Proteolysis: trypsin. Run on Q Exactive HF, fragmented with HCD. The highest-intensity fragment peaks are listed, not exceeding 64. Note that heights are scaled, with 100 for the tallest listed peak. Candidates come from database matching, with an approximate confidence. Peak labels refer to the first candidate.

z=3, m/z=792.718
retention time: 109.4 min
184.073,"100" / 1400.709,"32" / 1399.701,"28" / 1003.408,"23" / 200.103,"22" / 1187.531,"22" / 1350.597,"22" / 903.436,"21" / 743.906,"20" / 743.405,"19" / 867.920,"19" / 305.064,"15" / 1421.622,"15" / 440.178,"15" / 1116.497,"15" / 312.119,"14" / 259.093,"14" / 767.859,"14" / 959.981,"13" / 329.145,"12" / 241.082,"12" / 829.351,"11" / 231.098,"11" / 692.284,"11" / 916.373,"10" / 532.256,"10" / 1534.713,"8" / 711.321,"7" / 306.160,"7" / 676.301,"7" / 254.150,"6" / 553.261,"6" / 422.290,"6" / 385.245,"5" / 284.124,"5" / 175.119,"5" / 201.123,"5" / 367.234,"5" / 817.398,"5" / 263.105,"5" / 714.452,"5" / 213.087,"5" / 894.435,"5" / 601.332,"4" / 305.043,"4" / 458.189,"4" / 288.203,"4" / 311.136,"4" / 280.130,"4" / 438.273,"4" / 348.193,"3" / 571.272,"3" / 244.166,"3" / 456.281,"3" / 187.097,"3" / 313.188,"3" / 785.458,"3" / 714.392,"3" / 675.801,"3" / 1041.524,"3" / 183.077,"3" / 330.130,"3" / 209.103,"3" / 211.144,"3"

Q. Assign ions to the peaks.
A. 175.119 y1 +R | 306.160 y2 +M | 532.256 y4 +PE | 692.284 y5 +C(cam) | 829.351 y6 +H | 916.373 y7 +S | 1003.408 y8 +S | 1116.497 y9 +L | 1187.531 y10 +A | 1350.597 y11 +Y | 675.801 y11^2 | 1421.622 y12 +A | 711.321 y12^2 | 1534.713 y13 +L | 767.859 y13^2 | 817.398 y14^2 +V | 867.920 y15^2 +T | 903.436 y16^2 +A | 959.981 y17^2 +L | 259.093 b2 +EE | 330.130 b3 +A | 458.189 b4 +Q | 571.272 b5 +L | 209.103 y3-H2O^2 | 894.435 y16-H2O^2 | 241.082 b2-H2O | 312.119 b3-H2O | 440.178 b4-H2O | 553.261 b5-H2O | 231.098 a2 | 200.103 internal-AQ | 201.123 internal-TV | 311.136 internal-EAQ-H2O | 313.188 internal-AQL | 329.145 internal-EAQ | 348.193 internal-LAY | 385.245 internal-LATV

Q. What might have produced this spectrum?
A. EEAQLATVLAYALSSHC(cam)PEMR (99%)